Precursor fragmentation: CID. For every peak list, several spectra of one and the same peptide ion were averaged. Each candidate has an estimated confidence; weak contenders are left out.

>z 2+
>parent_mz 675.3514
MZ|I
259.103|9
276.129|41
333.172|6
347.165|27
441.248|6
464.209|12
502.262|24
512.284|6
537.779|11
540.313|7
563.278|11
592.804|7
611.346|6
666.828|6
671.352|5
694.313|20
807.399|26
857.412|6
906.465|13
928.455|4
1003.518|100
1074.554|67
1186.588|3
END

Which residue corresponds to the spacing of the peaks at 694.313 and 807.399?
Taking the difference yields 113.086, in agreement with leucine or isoleucine (L/I), residue mass 113.084.

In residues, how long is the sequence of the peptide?
Residue count: 12.

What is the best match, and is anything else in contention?
FQAPVLMVMGEK
Estimated confidence: very strong, 99%
Close rivals: none

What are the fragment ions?
259.10 b2-NH3 | 276.13 b2 | 333.17 y3 | 347.17 b3 | 441.25 internal PVLM | 464.21 y4 | 502.26 y9²⁺ | 537.78 y10²⁺ | 540.31 internal PVLMV | 563.28 y5 | 592.80 y11-H2O²⁺ | 666.83 precursor-NH3²⁺ | 671.35 internal PVLMVM | 694.31 y6 | 807.40 y7 | 906.47 y8 | 1003.52 y9

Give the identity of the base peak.
It is y9 at m/z 1003.518: the last 9 residues (PVLMVMGEK), charge 1+.

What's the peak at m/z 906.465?
Peak at m/z 906.465, assigned y8: the last 8 residues (VLMVMGEK), charge 1+.

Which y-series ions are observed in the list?
y3, y4, y5, y6, y7, y8, y9 and y10.